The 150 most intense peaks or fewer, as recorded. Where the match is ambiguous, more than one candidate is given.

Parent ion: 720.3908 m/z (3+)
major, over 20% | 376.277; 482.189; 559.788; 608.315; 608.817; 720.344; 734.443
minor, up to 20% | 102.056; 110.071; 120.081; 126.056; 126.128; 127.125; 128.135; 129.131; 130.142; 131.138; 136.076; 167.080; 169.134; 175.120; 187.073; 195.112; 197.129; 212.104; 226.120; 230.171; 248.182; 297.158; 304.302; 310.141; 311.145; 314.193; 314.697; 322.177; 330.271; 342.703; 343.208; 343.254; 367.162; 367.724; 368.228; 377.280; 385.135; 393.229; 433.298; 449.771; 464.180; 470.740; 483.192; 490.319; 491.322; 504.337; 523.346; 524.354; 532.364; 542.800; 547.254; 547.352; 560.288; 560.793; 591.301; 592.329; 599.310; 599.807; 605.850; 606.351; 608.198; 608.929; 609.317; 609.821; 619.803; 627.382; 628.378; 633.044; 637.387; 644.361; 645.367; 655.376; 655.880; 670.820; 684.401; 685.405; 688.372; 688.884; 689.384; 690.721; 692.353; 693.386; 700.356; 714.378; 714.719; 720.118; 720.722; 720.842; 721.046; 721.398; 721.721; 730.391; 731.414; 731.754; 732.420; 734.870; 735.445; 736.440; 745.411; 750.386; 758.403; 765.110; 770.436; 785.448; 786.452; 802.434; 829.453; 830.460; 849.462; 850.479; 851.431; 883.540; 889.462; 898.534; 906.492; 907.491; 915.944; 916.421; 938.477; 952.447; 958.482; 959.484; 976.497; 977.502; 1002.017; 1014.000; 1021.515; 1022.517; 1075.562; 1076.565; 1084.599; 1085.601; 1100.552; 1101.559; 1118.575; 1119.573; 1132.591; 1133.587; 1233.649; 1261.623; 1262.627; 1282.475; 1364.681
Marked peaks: 376.277 y1 +K(tmt), 490.319 y2 +N, 627.382 y3 +H, 314.193 y3^2, 684.401 y4 +G, 342.703 y4^2, 785.448 y5 +T, 393.229 y5^2, 898.534 y6 +I, 449.771 y6^2, 1084.599 y8 +GE, 542.800 y8^2, 592.329 y9^2 +V, 758.403 y13^2, 343.254 b1 +(tmt)-L, 644.361 b3 +WD, 745.411 b4 +T, 802.434 b5 +G, 889.462 b6 +S, 976.497 b7 +S, 1075.562 b8 +V, 1132.591 b9 +G, 1261.623 b10 +E, 958.482 b7-18, 714.378 precursor-18^3, 102.056 imm. E, 110.071 imm. H, 230.171 intact tag, 126.128 reporter, 127.125 reporter, 128.135 reporter, 129.131 reporter, 130.142 reporter, 131.138 reporter, 314.697 y3^2 isotope, 343.208 y4^2 isotope, 377.280 y1 isotope, 491.322 y2 isotope, 645.367 b3 isotope, 685.405 y4 isotope, 714.719 precursor-18^3 isotope, 786.452 y5 isotope, 959.484 b7-18 isotope, 977.502 b7 isotope, 1076.565 b8 isotope, 1085.601 y8 isotope, 1133.587 b9 isotope, 1262.627 b10 isotope
Best match: (tmt)-LWDTGSSVGEITGHNK(tmt)
Conf.: high
Theoretical neutral mass: 2158.1424 Da
Precursor mass error: +3.8 ppm
Intensity explained: 29%
Backbone bonds with an ion: 14 of 15
From protein: WD repeat-containing protein 1 (Wdr1, Q5RKI0)
Species: Rattus norvegicus
Neutral mass: 2158.151 Da
Termini: one end was not made by the enzyme
Residues whose order the peaks leave open: W2-D3

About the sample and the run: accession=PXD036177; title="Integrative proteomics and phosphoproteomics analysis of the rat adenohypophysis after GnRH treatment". Species sampled: Rattus norvegicus. Peptides were generated by digestion with trypsin. Spectra were acquired by HCD fragmentation; the instrument was Q Exactive HF.